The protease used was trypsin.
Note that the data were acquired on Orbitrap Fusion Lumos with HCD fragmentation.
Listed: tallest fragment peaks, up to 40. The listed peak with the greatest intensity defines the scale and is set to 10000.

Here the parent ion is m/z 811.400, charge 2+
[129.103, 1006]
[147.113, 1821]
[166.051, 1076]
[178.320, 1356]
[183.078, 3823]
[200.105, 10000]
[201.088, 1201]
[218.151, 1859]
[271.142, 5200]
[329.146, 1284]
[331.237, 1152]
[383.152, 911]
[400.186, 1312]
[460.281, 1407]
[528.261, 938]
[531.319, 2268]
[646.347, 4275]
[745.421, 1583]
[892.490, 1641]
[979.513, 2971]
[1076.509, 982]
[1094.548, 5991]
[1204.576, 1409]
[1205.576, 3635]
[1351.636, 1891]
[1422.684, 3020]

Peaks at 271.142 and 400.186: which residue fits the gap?
The match is glutamate (E): gap 129.044, residue mass 129.043.

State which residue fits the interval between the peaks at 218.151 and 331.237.
They sit 113.086 apart, and that matches leucine or isoleucine (L/I) (residue mass 113.084).

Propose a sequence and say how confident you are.
AQAEQN[Deamidated]SFVDAELAK [0.98]

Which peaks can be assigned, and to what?
200.11,b2
1094.55,y10
271.14,b3
646.35,y6
183.08,b2-NH3
1205.58,y11-NH3
1422.68,y13
979.51,y9
531.32,y5
1351.64,y12
218.15,y2
147.11,y1
892.49,y8
745.42,y7
1204.58,y11-H2O
460.28,y4
400.19,b4
329.15,QAE internal
201.09,AE internal
331.24,y3
129.10,y1-H2O
383.15,b4-NH3